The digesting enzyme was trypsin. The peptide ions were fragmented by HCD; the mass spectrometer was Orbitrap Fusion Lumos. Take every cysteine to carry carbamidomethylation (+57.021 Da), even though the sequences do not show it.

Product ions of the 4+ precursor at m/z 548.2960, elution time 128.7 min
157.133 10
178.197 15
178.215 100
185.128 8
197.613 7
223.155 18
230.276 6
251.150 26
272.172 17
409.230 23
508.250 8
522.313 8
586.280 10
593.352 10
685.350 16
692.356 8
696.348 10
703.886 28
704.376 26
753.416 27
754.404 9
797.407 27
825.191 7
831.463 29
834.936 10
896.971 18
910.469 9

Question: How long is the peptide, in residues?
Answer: Number of residues: 20.

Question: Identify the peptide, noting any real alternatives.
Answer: HLFMGVVSLRSPSGEALHPR (near certain, 99%)

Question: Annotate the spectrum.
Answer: int. AL-CO (157.13), int. AL (185.13), a2 (223.16), b2 (251.15), y2 (272.17), y3 (409.23), y4 (522.31), b5 (586.28), y5 (593.35), b6 (685.35), y13^2 (703.89), y6-H2O (704.38), y14^2 (753.42), y16^2 (831.46), b16^2 (834.94), y17^2 (896.97)

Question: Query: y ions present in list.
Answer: y2, y3, y4, y5, y13, y14, y16 and y17.

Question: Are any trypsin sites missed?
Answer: 1, after R10.